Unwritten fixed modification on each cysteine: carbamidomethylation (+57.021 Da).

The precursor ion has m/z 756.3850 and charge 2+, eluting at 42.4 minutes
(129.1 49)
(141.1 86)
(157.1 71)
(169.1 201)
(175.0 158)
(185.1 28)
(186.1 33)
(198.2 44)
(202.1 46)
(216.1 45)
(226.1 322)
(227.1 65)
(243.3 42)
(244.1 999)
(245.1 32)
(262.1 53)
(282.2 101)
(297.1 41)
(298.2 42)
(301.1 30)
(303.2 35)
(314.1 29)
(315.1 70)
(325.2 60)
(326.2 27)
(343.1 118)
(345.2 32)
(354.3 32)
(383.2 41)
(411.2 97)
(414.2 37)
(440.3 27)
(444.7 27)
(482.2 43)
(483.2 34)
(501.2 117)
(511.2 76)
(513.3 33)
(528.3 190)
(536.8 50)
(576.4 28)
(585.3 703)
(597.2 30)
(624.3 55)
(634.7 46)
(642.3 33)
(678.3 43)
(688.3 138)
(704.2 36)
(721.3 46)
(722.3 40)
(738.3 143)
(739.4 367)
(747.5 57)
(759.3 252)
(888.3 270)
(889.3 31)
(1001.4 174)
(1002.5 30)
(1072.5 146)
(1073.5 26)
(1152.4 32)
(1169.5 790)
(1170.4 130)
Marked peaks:
y1 +R: 175.0
y2 +K: 303.2
y4 +PQ: 528.3
y5 +C: 688.3
y6 +A: 759.3
y7 +E: 888.3
y7++: 444.7
y8 +L: 1001.4
y8++: 501.2
y9 +A: 1072.5
y9++: 536.8
y10 +P: 1169.5
y10++: 585.3
b2 +[Acetyl]-SN: 244.1
b3 +V: 343.1
b4 +P: 440.3
b6 +AL: 624.3
y1-H2O: 157.1
y3-NH3: 414.2
y10-NH3: 1152.4
b2-H2O: 226.1
b3-H2O: 325.2
a2: 216.1
a3: 315.1
p-H2O++: 747.5
y7 isotope: 889.3
y8 isotope: 1002.5
y9 isotope: 1073.5
y10 isotope: 1170.4
Candidate peptides:
1) [Acetyl]-SNVPALEACPQKR (75%)
Observed mass: 1510.755 Da

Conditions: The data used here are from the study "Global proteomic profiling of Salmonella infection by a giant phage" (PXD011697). Material from Salmonella phage SPN3US was analysed. Enzyme used for proteolysis: trypsin. Analysis was carried out on Orbitrap Fusion Lumos. Expect fragment mass errors of up to 0.5 m/z.